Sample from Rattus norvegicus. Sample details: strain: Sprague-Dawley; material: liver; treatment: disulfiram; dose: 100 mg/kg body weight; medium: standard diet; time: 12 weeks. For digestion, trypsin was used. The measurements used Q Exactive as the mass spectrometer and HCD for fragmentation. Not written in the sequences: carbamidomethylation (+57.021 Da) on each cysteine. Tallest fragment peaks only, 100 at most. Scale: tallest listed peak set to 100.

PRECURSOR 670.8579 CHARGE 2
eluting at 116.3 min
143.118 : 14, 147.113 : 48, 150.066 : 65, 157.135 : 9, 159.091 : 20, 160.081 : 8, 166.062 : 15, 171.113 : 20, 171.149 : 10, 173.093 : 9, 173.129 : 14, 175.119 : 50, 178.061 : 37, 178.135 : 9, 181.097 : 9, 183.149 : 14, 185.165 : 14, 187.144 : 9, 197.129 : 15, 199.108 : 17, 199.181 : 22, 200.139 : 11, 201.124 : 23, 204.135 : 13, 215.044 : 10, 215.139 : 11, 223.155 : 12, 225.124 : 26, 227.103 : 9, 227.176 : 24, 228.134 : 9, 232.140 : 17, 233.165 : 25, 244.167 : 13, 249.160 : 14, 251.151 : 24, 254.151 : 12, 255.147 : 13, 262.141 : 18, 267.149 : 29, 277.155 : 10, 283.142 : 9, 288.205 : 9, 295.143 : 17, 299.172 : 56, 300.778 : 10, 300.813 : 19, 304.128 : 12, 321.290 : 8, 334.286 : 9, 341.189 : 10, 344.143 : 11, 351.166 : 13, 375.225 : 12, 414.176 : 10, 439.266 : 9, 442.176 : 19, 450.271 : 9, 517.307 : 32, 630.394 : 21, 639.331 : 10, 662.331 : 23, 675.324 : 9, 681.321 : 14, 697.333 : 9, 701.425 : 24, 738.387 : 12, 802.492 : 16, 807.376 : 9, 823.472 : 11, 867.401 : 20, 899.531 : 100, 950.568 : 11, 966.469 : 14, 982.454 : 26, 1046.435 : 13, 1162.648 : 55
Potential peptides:
#1 (-17.03)-QLGCPTAITAIGR (high)
Mods: cyclisation to pyroglutamate on the N-terminus
Chemical formula: C57H97N17O18S
Calculated mass: 1339.6918 Da
Bond coverage: 7 of 12
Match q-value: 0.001
Species: Rattus norvegicus
Precursor neutral mass: 1339.701 Da
Order not fixed by the main ion series: Q1-L2, G3-C4, P5-T6, T9-I11
Annotated peaks: 175.119: y1 | 232.140: y2 | 517.307: y5 | 630.394: y6 | 701.425: y7 | 899.531: y9 | 450.271: y9 2+ | 225.124: b2 | 442.176: b4 | 807.376: b8-NH3 | 197.129: a2 | 254.151: a3